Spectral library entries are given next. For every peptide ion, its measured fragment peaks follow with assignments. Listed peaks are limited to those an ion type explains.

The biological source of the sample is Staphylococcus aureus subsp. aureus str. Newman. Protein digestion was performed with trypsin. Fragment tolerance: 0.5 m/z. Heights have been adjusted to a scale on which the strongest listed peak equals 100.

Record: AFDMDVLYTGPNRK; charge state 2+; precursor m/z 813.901
334.19 14 b3
514.41 24 y4
562.32 13 b5-H2O
571.38 57 y5
580.15 12 b5
647.26 46 y11^2
672.39 73 y6
679.34 35 b6
778.69 46 y13^2
835.49 97 y7
948.58 100 y8
949.60 23 y8 M+1
1047.71 38 y9
1048.74 12 y9 M+1
1056.60 12 b9
1162.71 27 y10
Confidence: 99%

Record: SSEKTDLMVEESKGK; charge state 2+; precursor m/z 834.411
419.23 22 y4
432.25 12 b4
533.30 13 b5
548.36 14 y5
630.46 14 b6-H2O
648.37 33 b6
677.40 40 y6
678.40 11 y6 M+1
683.02 48 y12^2
747.52 46 y13^2
761.48 42 b7
776.45 63 y7
825.40 53 precursor-H2O^2
889.61 7 y8-H2O
892.54 30 b8
907.55 53 y8
908.46 7 y8 M+1
991.57 34 b9
1020.68 57 y9
1021.65 13 y9 M+1
1102.70 6 b10-H2O
1117.75 10 y10-H2O
1120.68 10 b10
1135.68 74 y10
1136.74 19 y10 M+1
1218.68 13 y11-H2O
1236.75 100 y11
1237.78 28 y11 M+1
1249.64 15 b11
1336.77 18 b12
1464.82 22 b13
Confidence: 99%

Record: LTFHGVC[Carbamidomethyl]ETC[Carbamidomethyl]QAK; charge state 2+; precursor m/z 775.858
471.27 10 a4
481.29 3 b4-H2O
499.28 14 b4
500.32 2 b4 M+1
506.27 4 y4
556.32 9 b5
557.33 3 b5 M+1
595.44 81 y10^2
607.34 16 y5
637.49 6 b6-H2O
655.47 18 b6
669.01 53 y11^2
702.96 10 b12^2
719.52 17 y12^2
736.43 13 y6
767.07 71 precursor-H2O^2
815.44 6 b7
896.42 45 y7
897.45 13 y7 M+1
926.61 3 b8-H2O
944.52 11 b8
945.50 5 b8 M+1
995.50 18 y8
996.49 9 y8 M+1
1027.59 4 b9-H2O
1045.52 7 b9
1046.67 3 b9 M+1
1052.54 100 y9
1053.51 38 y9 M+1
1189.64 16 y10
1190.69 7 y10 M+1
1205.71 3 b10
1333.73 6 b11
1334.76 3 b11 M+1
1404.69 11 b12
1405.75 6 b12 M+1
Confidence: 99%